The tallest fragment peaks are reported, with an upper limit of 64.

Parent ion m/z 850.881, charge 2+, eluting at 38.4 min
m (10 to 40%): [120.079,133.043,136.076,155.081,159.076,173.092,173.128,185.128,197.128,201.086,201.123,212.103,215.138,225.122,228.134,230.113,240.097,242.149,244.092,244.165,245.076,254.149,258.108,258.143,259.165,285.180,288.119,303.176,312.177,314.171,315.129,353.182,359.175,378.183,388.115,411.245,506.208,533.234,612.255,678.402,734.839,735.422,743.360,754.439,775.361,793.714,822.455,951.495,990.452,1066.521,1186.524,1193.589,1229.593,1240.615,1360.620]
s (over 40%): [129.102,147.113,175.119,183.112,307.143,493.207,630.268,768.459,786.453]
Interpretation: ISAENDAEQLHN(+0.98)AC(+57.02)K
Est. probability: 0.99
Other contenders: -
PTMs: deamidation on N12 and carbamidomethylation on C14
Chemical formula: C68H109N21O28S
Share of listed intensity explained: 35%
Backbone bonds with an ion: 8 of 14
Measured neutral mass: 1699.747 Da
Residues whose order the peaks leave open: I1-S2, A3-N5, A7-Q9, L10-H11
Fragment ions: 129.102 y1-H2O, 133.043 imm. C(cam), 147.113 y1, 173.128 a2, 183.112 b2-H2O, 201.123 b2, 244.165 a3, 254.149 b3-H2O, 288.119 internal-SAE, 307.143 y2, 315.129 internal-AEN, 378.183 y3, 493.207 y4, 612.255 b6-H2O, 630.268 b6, 743.360 y6, 1186.524 y10

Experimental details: The sample derives from Schistosoma mansoni. Protease used: trypsin.